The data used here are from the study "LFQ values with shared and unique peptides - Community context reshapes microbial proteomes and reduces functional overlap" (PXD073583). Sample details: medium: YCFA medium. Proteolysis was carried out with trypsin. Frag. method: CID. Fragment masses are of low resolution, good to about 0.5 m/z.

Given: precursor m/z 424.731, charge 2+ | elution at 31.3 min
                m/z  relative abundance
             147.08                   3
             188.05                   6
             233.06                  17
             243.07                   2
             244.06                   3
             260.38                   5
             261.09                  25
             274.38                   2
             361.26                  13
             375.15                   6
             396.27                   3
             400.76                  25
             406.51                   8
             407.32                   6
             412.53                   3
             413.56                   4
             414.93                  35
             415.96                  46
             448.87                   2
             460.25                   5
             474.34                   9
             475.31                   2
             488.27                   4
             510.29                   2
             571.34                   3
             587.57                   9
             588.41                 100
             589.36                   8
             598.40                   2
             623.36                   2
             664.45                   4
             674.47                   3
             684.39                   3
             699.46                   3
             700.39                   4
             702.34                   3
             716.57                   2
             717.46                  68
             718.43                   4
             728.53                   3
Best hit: MENITLK (near certain)
Chemical formula: C36H65N9O12S
Theoretical neutral mass: 847.4473 Da
Explained peaks: 147.08 [y1], 361.26 [y3], 474.34 [y4], 588.41 [y5], 717.46 [y6], 261.09 [b2], 375.15 [b3], 488.27 [b4], 702.34 [b6], 699.46 [y6-H2O], 700.39 [y6-NH3], 243.07 [b2-H2O], 684.39 [b6-H2O], 233.06 [a2], 460.25 [a4], 415.96 [prec-H2O++], 475.31 [y4 M+1], 718.43 [y6 M+1]